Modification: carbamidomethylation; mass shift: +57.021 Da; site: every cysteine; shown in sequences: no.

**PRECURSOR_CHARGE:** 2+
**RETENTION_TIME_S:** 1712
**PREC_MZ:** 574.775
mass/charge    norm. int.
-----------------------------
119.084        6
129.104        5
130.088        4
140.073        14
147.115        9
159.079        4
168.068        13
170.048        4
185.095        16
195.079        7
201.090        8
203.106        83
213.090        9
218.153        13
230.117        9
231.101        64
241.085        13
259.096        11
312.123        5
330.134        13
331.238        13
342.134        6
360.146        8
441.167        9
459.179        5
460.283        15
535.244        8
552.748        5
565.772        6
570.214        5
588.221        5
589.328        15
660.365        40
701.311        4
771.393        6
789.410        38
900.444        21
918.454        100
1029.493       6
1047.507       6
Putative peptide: TQ(deam)EEAEELAK
Certainty: secure
Competing matches: none
Molecular formula: C47H77N11O22
Bonds covered: 9 of 9
Species: Homo sapiens
Peak assignments: y1-H2O (129.10); y1-NH3 (130.09); y1 (147.12); int. EA (201.09); a2 (203.11); b2-H2O (213.09); y2 (218.15); b2 (231.10); int. Q(deam)E-H2O (241.09); int. Q(deam)E (259.10); int. EEA-H2O (312.12); int. EEA (330.13); y3 (331.24); b3-H2O (342.13); b3 (360.15); int. Q(deam)EEA (459.18); y4 (460.28); precursor-H2O++ (565.77); y5 (589.33); y6 (660.37); y7-H2O (771.39); y7 (789.41); y8-H2O (900.44); y8 (918.45); y9-H2O (1029.49); y9 (1047.51)

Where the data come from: The sample is from Homo sapiens. enzyme=trypsin. The method of fragmentation was HCD.